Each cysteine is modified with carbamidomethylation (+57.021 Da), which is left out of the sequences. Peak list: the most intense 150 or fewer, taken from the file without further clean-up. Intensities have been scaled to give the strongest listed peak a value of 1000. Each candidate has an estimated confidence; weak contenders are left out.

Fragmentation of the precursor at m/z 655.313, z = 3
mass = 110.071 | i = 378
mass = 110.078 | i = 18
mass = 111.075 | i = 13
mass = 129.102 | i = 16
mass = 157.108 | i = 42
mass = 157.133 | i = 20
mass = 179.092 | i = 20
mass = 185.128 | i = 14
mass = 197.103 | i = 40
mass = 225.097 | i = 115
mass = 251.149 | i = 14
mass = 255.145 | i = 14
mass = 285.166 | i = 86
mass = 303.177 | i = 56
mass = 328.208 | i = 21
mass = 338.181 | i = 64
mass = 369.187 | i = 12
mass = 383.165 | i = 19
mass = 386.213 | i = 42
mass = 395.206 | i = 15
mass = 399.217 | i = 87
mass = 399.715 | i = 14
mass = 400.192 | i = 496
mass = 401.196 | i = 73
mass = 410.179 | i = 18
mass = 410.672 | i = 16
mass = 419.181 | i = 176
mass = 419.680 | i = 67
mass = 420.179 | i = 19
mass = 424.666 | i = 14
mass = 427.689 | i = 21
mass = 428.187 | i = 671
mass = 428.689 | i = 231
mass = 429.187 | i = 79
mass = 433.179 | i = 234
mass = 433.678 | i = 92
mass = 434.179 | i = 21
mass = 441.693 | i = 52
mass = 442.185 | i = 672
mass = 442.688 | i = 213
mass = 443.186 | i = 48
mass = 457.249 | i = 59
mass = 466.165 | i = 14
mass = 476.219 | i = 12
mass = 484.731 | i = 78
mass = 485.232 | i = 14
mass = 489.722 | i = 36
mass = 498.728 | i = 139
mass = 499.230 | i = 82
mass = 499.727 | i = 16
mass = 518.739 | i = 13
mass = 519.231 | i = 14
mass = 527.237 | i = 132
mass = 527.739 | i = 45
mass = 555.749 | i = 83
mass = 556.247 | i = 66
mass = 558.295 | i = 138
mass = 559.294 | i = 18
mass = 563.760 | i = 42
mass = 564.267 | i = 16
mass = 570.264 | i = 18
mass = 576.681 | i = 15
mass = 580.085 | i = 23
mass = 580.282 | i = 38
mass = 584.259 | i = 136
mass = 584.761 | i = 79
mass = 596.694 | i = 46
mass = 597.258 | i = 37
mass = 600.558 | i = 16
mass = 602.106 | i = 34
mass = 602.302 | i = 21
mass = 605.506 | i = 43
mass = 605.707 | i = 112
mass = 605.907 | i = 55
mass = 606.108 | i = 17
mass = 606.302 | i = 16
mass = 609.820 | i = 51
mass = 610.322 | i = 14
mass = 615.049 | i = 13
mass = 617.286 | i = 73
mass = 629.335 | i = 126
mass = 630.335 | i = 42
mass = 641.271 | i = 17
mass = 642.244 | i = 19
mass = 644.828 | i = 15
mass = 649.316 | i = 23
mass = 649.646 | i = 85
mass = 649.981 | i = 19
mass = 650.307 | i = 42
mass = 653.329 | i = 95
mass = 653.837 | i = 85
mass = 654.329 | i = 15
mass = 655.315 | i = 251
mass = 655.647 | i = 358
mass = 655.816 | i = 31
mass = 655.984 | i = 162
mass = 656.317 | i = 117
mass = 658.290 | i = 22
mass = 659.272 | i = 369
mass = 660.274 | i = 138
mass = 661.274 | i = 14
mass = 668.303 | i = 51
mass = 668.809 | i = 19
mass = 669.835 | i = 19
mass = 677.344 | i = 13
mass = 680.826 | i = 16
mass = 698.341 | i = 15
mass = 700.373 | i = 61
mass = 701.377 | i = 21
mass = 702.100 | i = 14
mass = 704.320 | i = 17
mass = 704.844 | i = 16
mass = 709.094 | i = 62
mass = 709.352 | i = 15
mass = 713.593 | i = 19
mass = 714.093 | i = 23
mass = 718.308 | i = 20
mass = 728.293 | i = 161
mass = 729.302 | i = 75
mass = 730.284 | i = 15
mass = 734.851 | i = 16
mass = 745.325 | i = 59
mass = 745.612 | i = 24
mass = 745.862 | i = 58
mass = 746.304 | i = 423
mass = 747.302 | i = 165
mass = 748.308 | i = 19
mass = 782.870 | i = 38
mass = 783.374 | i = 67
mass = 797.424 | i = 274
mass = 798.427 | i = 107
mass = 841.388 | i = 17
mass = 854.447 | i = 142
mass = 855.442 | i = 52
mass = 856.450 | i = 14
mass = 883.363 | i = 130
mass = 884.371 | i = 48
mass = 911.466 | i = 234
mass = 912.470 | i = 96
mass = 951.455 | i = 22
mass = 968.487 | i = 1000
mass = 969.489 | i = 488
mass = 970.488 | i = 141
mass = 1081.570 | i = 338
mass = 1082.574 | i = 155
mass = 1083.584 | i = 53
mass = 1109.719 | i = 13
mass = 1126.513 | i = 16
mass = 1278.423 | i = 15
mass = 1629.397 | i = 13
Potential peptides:
1. RQN[+0.9840]SGDSHLGGGPAATAGGPR, probability 0.95
Elemental formula: C78H126N30O30; Calculated mass: 1962.9256 Da; Cleavages seen: 14 of 20; Protein: Sex comb on midleg-like protein 4 (SCML4, Q8N228); Organism: Homo sapiens; Residues whose order the peaks leave open: R1-Q2, S4-D6, G18-R21
Peak annotations:
mz,ion
386.213,y4
457.249,y5
558.295,y6
629.335,y7
700.373,y8
797.424,y9
399.217,y9++
854.447,y10
911.466,y11
968.487,y12
1081.570,y13
609.820,y14++
653.329,y15++
782.870,y18++
285.166,b2
400.192,b3
659.272,b6
746.304,b7
883.363,b8
442.185,b8++
498.728,b9++
527.237,b10++
555.749,b11++
584.259,b12++
668.303,b14++
157.108,y1-H2O
255.145,y2-NH3
369.187,y4-NH3
951.455,y12-NH3
383.165,b3-NH3
642.244,b6-NH3
728.293,b7-H2O
433.179,b8-H2O++
489.722,b9-H2O++
718.308,a7
649.316,precursor-H2O+++
655.315,precursor+++
197.103,SH-CO internal
225.097,SH internal
251.149,HL internal
338.181,SHL internal
110.071,immonium H
111.075,immonium H isotope
399.715,y9++ isotope
401.196,b3 isotope
433.678,b8-H2O++ isotope
434.179,b8-H2O++ 2nd isotope
442.688,b8++ isotope
443.186,b8++ 2nd isotope
499.230,b9++ isotope
499.727,b9++ 2nd isotope
527.739,b10++ isotope
556.247,b11++ isotope
559.294,y6 isotope
584.761,b12++ isotope
610.322,y14++ isotope
630.335,y7 isotope
655.647,precursor+++ isotope
655.984,precursor+++ 2nd isotope
656.317,precursor+++ 3rd isotope
660.274,b6 isotope
661.274,b6 2nd isotope
668.809,b14++ isotope
701.377,y8 isotope
729.302,b7-H2O isotope
747.302,b7 isotope
748.308,b7 2nd isotope
783.374,y18++ isotope
798.427,y9 isotope
884.371,b8 isotope
912.470,y11 isotope
969.489,y12 isotope
970.488,y12 2nd isotope
1082.574,y13 isotope
1083.584,y13 2nd isotope

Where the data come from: The specimen is from Homo sapiens. The enzyme used for digestion was trypsin. The spectra were recorded with HCD fragmentation.